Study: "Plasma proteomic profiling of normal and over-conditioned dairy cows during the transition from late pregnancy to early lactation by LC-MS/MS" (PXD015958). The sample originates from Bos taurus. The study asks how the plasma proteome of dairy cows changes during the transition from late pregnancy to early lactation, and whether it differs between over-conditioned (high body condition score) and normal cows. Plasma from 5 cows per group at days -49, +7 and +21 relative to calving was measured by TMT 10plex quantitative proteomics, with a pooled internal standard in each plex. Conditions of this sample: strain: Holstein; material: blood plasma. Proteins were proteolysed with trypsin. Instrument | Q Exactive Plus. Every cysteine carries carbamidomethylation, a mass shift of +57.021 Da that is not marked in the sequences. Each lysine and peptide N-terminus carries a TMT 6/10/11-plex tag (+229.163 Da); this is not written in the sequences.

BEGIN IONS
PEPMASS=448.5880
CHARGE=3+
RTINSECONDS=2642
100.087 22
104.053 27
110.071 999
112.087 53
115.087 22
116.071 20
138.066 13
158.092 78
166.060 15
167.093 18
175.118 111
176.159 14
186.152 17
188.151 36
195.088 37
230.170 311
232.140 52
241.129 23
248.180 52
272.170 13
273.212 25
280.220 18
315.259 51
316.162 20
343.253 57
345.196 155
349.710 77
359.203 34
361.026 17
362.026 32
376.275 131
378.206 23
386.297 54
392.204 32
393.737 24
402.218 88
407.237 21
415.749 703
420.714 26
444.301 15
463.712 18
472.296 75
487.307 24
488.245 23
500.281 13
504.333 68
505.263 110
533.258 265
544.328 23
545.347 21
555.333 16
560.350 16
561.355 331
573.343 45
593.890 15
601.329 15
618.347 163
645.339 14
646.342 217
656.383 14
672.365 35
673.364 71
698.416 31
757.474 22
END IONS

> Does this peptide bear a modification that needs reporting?
Yes, record deamidation on N1.

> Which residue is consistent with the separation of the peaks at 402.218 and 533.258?
A gap of 131.040 fits methionine (M), residue mass 131.040.

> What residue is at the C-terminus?
Lysine (K)

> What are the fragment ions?
104.053	imm. M
110.071	imm. H
167.093	internal-HG-CO
195.088	internal-HG
230.170	cleaved tag
345.196	b1+
349.710	y4++
376.275	y1+
392.204	b5++
402.218	b2+
420.714	b6++
487.307	y2-NH3+
500.281	y7++
504.333	y2+
505.263	a3+
533.258	b3+
544.328	y3-NH3+
561.355	y3+
618.347	a4+
646.342	b4+
698.416	y4+

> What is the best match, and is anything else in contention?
{"N(deam)GMLHGQK": "99%"}

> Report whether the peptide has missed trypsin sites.
Missed cleavages: none.

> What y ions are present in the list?
y1, y2, y3, y4 and y7.

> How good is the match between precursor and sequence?
Calc. m/z 448.5884, error -0.8 ppm.